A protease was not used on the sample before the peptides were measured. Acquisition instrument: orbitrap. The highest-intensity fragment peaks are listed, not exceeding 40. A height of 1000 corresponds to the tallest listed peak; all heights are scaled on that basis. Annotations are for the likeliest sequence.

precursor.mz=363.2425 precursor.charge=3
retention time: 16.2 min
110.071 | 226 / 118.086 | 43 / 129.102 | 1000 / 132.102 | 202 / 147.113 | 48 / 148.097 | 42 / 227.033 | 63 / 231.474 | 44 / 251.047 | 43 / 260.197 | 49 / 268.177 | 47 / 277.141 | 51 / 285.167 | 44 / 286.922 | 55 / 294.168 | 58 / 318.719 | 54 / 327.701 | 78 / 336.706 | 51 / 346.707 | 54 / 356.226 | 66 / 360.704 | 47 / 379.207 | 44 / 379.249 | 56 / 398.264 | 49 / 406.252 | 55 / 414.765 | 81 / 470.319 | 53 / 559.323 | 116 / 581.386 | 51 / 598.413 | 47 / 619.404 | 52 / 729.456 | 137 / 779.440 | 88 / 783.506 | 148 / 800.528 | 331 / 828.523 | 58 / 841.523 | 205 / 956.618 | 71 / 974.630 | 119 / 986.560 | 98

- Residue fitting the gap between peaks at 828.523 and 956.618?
  Between the peaks lies a gap of 128.095, matching lysine (K), for which the residue mass is 128.095.

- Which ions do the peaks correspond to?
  {"a(7)": 800.528, "y(1)": 132.102, "b(6)": 729.456, "b(7)^2": 414.765, "b(8)": 956.618, "b(6)-H2O^2": 356.226, "b(7)": 828.523, "b(7)-NH3^2": 406.252, "b(4)": 470.319, "b(5)-NH3": 581.386, "y(2)": 260.197, "b(5)": 598.413, "b(2)-NH3": 268.177}

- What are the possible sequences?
  KRKGKMVKL, 0.99

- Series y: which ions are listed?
  y1 and y2.